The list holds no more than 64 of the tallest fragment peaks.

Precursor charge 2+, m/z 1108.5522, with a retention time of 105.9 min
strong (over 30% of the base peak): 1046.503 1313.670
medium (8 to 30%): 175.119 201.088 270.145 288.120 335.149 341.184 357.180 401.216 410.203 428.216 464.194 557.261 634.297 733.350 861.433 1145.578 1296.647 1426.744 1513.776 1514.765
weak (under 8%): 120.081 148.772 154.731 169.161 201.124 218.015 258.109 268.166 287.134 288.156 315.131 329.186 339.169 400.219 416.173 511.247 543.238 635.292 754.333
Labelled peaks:
| m/z | ion |
|---|---|
| 175.119 | y1 +R |
| 335.149 | y2 +C(+57.02) |
| 464.194 | y3 +E |
| 634.297 | y5 +GI |
| 861.433 | y8 +GAV |
| 1046.503 | y10 +GQ |
| 1145.578 | y11 +V |
| 1313.670 | y13 +PA |
| 1426.744 | y14 +L |
| 1513.776 | y15 +S |
| 288.156 | b3 +SSL |
| 1296.647 | y13-17 |
| 270.145 | b3-18 |
| 357.180 | b4-18 |
| 428.216 | b5-18 |
| 557.261 | b6-18 |
| 201.088 | internal AE |
| 201.124 | internal SL |
| 258.109 | internal EQ |
| 268.166 | internal PAV |
| 288.120 | internal SAE |
Possible sequences:
* SSLSAEQSLPAVGQGAVGIEC(+57.02)R | 99%
PTMs: carbamidomethylation on C21
Formula: C91H154N28O34S
Calculated mass: 2215.0903 Da
Intensity explained: 70%
Backbone bonds with an ion: 11 of 21
From protein: Porphobilinogen deaminase (hemC, B4F1X3)
Organism: Proteus mirabilis
Neutral mass: 2215.090 Da

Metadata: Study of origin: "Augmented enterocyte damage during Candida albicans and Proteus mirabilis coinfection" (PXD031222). The study's record names Candida albicans and Proteus mirabilis HI4320. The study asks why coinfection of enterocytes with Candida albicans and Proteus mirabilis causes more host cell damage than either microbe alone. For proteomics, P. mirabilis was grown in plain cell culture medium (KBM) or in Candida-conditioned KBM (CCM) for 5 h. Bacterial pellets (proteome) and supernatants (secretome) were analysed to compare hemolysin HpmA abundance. Protein digestion was performed with trypsin. Spectrometer: Q Exactive HF.